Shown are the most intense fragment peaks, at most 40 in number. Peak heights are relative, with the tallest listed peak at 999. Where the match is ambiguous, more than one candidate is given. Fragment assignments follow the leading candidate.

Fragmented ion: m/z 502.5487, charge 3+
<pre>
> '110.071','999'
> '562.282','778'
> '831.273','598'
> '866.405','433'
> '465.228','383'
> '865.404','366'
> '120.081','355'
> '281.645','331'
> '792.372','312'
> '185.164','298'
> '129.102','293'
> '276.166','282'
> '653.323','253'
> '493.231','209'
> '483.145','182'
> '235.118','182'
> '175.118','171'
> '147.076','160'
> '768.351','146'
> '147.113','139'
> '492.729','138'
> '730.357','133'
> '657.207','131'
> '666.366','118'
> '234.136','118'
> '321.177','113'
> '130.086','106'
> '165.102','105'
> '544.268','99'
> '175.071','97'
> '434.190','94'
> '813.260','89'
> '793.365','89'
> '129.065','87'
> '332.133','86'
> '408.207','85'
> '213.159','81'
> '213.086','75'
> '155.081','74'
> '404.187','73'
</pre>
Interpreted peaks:
- 147.113: y(1) +K
- 321.177: y(3) +SS
- 408.207: y(4) +S
- 465.228: y(5) +G
- 562.282: y(6) +P
- 281.645: y(6)(2+)
- 175.071: b(2) +SS
- 831.273: b(8)
- 129.102: y(1)-18
- 130.086: y(1)-17
- 544.268: y(6)-18
- 813.260: b(8)-18
- 147.076: a(2)
- 155.081: internal PG
- 483.145: internal HDDD
- 110.071: imm(H)
Top hit: SSSSHDDDLPGSSSK, high
Monoisotopic mass: 1504.6278 Da
Bond coverage: 7 of 14
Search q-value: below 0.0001
From protein: COP9 signalosome complex subunit 3 (MEDL_18929, A0A8S3R702)
Protein positions: 643-657
Order taken from the database: S3-D8

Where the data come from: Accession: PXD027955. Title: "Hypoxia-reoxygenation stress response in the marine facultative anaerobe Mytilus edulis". Sample from Mytilus edulis. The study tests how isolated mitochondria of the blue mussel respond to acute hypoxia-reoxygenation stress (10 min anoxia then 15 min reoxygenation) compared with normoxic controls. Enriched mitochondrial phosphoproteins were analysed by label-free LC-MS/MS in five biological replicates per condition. Conditions of this sample: material: digestive gland mitochondria; extract: phosphoprotein enrichment; treatment: normoxic control. Digestion enzyme: trypsin. Mass spectrometer used: Q Exactive.